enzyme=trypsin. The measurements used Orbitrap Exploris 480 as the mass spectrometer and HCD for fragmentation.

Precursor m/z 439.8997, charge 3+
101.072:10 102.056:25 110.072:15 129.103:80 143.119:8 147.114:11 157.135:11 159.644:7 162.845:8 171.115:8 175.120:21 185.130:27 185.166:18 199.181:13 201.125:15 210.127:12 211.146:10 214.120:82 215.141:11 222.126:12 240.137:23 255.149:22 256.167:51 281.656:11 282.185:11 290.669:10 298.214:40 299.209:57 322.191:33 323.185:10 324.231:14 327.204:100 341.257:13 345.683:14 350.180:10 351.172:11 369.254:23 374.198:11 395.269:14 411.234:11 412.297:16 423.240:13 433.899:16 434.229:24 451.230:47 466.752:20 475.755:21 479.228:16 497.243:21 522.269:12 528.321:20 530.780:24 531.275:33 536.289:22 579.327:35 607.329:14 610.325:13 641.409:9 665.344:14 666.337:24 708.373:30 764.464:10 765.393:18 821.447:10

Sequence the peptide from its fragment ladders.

With a charge of 3+, the precursor at m/z 439.8997 amounts to 1316.677 Da as a neutral molecule.

y ladder, starting at 19.018 for water plus a proton, read from the C-terminus:
y1 175.120: +156.102 = R
y2 322.191: +147.071 = F
y3 451.230: +129.039 = E
y4 579.327: +128.097 = K
y5 708.373: +129.046 = E
y6 821.447: +113.074 = L/I
MH+ - last y ion: 496.24 = unidentified residues

The b series is read from the N-terminus and starts from a proton (1.007):
b(n) 240.137: +239.130 = unidentified residues
b(n) 497.243: +257.106 = tentatively A + W, or E + Q, order unknown
b(n) 610.325: +113.082 = L/I

From these steps alone: <gap 239.130><gap 257.106>LEKEFR. Read L as L or I.

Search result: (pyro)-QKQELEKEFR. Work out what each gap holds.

- (pyro)-QK: calculated 239.127, observed 239.130
- QE: calculated 257.101, observed 257.106
Its calculated mass is 1316.672 Da, and the precursor gives 1316.677.

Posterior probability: 99%
Explained peaks: 175.12 y1 +R, 322.19 y2 +F, 451.23 y3 +E, 579.33 y4 +K, 708.37 y5 +E, 821.45 y6 +L, 411.23 y6 2+, 475.76 y7 2+ +E, 240.14 b2 +(pyro)-QK, 497.24 b4 +QE, 610.33 b5 +L, 434.23 b7 2+ +EK, 281.66 y4-NH3 2+, 345.68 y5-H2O 2+, 466.75 y7-H2O 2+, 530.78 y8-H2O 2+, 531.28 y8-NH3 2+, 222.13 b2-H2O, 350.18 b3-H2O, 351.17 b3-NH3, 479.23 b4-H2O, 433.90 parent-H2O 3+, 101.07 Imm-Q, 102.06 Imm-E